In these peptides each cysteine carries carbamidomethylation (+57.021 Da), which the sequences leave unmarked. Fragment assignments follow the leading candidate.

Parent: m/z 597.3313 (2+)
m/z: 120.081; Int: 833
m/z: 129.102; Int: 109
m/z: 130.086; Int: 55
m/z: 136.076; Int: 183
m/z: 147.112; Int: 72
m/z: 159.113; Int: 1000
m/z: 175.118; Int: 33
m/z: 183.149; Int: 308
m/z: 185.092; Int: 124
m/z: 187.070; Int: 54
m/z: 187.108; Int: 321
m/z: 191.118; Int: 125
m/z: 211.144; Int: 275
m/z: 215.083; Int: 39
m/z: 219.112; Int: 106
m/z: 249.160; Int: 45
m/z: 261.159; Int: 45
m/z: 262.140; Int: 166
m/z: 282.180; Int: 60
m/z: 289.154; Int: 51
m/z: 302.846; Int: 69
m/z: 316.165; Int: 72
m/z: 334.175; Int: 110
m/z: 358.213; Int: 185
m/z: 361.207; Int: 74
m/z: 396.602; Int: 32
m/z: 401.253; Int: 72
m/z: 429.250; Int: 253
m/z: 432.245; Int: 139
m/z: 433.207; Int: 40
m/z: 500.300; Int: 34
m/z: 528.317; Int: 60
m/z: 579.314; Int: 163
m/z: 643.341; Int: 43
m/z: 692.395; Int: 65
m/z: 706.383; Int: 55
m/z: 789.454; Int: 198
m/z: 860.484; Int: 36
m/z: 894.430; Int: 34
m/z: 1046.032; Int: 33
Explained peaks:
- 147.11: y1 +K
- 262.14: y2 +D
- 361.21: y3 +V
- 432.25: y4 +A
- 579.31: y5 +F
- 692.40: y6 +L
- 789.45: y7 +P
- 860.48: y8 +A
- 187.11: b2 +SV
- 334.18: b3 +F
- 129.10: y1-H2O
- 130.09: y1-NH3
- 316.17: b3-H2O
- 159.11: a2
- 183.15: int(PL-CO)
- 191.12: int(FA-CO)
- 211.14: int(PL)
- 219.11: int(FA)
- 261.16: int(LF)
- 282.18: int(APL)
- 358.21: int(PLF)
- 429.25: int(FAPL)
- 433.21: int(FAVD)
- 528.32: int(PLFAV)
- 643.34: int(PLFAVD)
- 120.08: immonium F
Plausible peptides:
* SVFAPLFAVDK (confidence 99%)
Modified residues: none
Precursor mass error: -1.0 ppm

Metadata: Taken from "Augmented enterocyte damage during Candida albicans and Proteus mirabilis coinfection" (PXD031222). Species listed for the study: Candida albicans and Proteus mirabilis HI4320. The digestion used trypsin. The peptides were measured on Q Exactive HF.